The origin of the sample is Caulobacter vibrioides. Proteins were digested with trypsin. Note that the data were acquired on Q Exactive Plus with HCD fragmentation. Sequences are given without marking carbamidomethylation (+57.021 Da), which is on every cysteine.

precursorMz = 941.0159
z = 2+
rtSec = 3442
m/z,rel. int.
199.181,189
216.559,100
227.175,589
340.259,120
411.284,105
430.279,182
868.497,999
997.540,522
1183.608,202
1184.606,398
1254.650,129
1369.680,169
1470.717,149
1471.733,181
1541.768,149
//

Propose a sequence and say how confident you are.
ILLATDAWEPQVNGVVR
Confidence in the match: 99%

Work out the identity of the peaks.
ion	m/z
a2	199.181
b2	227.175
b3	340.259
y4	430.279
y8	868.497
y9	997.540
y10	1183.608
y11	1254.650
y12	1369.680
y13	1470.717
y13 M+1	1471.733
y14	1541.768

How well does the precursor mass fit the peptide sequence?
The theoretical m/z is 941.0151, which gives an error of +0.9 ppm.

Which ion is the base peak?
m/z 868.497, ion y8, the last 8 residues (PQVNGVVR), charge 1+.

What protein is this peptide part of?
GT1-family glycosyltransferase (CCNA_03455, A0A0H3CEZ7), residues 3 to 19.

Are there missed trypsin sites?
Count: 0.